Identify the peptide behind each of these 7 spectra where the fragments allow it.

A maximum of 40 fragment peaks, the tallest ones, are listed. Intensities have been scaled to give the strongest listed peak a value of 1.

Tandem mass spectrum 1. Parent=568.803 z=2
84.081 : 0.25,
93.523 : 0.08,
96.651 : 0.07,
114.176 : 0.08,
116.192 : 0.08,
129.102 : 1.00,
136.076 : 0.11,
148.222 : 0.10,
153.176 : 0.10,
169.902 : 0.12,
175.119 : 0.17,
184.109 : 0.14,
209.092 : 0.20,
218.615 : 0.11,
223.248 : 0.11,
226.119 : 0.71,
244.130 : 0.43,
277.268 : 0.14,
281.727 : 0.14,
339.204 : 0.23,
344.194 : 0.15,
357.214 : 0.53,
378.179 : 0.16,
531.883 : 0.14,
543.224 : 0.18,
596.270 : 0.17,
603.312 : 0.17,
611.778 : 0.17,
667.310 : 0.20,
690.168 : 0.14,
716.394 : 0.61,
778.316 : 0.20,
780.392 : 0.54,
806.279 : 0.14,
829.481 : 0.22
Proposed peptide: unidentified

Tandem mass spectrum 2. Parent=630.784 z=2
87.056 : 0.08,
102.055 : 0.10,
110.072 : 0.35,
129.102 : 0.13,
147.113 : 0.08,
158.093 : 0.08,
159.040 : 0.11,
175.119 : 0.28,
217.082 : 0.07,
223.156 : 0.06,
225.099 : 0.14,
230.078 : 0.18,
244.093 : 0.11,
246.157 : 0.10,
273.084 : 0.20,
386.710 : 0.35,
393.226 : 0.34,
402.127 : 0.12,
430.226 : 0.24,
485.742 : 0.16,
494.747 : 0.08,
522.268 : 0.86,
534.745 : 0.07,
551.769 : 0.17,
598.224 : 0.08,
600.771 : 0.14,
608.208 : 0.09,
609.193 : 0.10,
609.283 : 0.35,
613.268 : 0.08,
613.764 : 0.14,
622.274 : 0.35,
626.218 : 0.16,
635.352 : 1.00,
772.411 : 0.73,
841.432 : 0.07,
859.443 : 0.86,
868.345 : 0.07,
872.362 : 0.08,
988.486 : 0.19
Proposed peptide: [Acetyl]-DN[Deamidated]ESHIEFAR [high, 85%]; or [Acetyl]-DNESHIEFAR isolated at M+1 [very low, 5%]
Deamidation and a 13C precursor both add about 1 Da.
Matched peaks (top candidate): y5 = 635.35; y7 = 859.44; y4 = 522.27; y6 = 772.41; immonium H = 110.07; y6++ = 386.71; y3 = 393.23; y1 = 175.12; y7++ = 430.23; y8 = 988.49; y8-H2O++ = 485.74; int. SH = 225.10; y2 = 246.16; immonium E = 102.06; y8++ = 494.75; y1-NH3 = 158.09; int. ES = 217.08; y7-H2O = 841.43

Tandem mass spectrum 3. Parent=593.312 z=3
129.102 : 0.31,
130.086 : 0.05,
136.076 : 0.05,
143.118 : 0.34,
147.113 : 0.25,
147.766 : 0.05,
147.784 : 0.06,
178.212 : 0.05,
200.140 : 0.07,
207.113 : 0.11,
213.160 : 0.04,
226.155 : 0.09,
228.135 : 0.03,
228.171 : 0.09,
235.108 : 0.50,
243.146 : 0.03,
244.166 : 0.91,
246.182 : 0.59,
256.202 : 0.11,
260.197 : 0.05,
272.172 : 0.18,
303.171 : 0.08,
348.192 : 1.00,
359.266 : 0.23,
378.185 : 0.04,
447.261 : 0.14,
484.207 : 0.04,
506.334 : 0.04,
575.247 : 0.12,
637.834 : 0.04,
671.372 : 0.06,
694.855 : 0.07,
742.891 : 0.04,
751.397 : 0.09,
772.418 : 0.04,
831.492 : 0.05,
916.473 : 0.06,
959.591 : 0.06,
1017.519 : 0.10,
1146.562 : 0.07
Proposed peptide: none found

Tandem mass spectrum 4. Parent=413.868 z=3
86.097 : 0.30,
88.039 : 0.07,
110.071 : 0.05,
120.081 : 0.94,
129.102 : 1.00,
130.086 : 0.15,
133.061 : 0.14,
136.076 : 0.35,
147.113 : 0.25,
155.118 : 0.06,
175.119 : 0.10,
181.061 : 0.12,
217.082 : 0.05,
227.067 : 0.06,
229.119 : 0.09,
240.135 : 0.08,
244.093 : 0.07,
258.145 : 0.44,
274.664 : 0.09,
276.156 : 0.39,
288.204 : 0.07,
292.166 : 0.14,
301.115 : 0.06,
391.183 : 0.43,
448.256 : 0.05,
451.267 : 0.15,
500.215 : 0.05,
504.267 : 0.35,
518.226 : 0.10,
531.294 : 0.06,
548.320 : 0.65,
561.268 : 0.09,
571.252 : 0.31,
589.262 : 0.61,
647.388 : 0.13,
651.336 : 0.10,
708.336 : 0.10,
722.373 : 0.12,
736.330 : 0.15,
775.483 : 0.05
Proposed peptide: [Glu->pyro-Glu]-EDYKAFLDEK [very high, 99%]
Matched peaks: y1-H2O = 129.10; immonium F = 120.08; b5 = 589.26; y2-H2O = 258.15; y3 = 391.18; y2 = 276.16; y4 = 504.27; immonium Y = 136.08; b5-H2O = 571.25; immonium L/I = 86.10; y1 = 147.11; b6 = 736.33; y1-NH3 = 130.09; int. YK = 292.17; y6 = 722.37; y5 = 651.34; b4 = 518.23; a6 = 708.34; int. LD = 229.12; a5 = 561.27; immonium D = 88.04; b2 = 227.07; b4-H2O = 500.22

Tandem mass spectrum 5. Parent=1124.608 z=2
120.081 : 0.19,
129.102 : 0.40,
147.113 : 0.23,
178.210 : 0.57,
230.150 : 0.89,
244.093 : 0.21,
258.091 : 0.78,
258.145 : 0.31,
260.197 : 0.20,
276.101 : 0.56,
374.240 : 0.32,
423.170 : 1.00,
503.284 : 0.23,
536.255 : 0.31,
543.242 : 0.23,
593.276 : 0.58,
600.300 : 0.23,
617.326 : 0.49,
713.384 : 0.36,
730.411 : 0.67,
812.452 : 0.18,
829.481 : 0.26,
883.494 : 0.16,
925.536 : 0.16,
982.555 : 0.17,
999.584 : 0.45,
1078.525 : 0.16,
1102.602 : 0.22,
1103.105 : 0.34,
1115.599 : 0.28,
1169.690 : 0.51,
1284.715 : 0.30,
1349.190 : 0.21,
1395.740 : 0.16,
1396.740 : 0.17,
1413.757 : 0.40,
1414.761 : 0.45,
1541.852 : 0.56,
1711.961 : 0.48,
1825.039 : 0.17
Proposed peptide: [Acetyl]-TMFLGLKEDGLGLVLNENLK isolated at M+2 [very high, 99%]
Matched peaks: int. KE-CO = 230.15; y6 = 730.41; y14 = 1541.85; y11 = 1169.69; y5 = 617.33; y16 = 1711.96; y9 = 999.58; y13 iso1 = 1414.76; y13 = 1413.76; y1-H2O = 129.10; y6-NH3 = 713.38; y3 = 374.24; int. KE = 258.15; y12 = 1284.72; y7 = 829.48; y4 = 503.28; y1 = 147.11; y5-NH3 = 600.30; int. NE = 244.09; y2 = 260.20; immonium F = 120.08; y7-NH3 = 812.45; y17 = 1825.04; y9-NH3 = 982.56; y13-NH3 = 1396.74; y13-H2O = 1395.74; y8-NH3 = 925.54

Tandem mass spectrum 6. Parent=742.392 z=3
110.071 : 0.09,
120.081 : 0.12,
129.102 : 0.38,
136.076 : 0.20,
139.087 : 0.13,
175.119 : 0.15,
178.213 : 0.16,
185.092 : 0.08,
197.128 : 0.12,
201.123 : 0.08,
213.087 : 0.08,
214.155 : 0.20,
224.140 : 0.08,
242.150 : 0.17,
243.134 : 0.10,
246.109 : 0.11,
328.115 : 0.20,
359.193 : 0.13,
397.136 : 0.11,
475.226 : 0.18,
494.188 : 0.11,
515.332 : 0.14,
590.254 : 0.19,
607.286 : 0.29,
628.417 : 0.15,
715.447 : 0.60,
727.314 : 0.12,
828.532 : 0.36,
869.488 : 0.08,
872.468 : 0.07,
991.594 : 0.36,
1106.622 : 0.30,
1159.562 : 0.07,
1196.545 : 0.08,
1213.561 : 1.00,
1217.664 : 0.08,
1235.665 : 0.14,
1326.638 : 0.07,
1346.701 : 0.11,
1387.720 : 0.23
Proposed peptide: unassigned

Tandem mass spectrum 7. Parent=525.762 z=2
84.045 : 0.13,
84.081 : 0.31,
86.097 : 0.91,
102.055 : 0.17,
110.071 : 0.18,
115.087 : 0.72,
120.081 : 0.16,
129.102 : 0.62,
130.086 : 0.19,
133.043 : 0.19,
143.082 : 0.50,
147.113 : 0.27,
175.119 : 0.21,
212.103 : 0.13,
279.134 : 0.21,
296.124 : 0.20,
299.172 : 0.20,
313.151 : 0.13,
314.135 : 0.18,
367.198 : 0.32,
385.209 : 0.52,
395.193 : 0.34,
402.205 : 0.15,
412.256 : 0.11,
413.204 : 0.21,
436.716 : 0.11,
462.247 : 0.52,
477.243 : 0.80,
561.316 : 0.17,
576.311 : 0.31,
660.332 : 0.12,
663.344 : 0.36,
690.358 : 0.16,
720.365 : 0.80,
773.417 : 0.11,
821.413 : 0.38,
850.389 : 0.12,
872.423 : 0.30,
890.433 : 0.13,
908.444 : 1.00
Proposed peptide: [Acetyl]-VSTGSVGSSAR isolated at M+1 [high, 90%]
Matched peaks: y10 = 908.44; y5 = 477.24; y8 = 720.37; y9 = 821.41; y7 = 663.34; y6 = 576.31; y1 = 175.12; y4-H2O = 402.21; y10-H2O = 890.43

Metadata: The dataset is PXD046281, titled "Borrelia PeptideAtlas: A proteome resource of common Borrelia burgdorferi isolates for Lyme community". Species: Borreliella burgdorferi.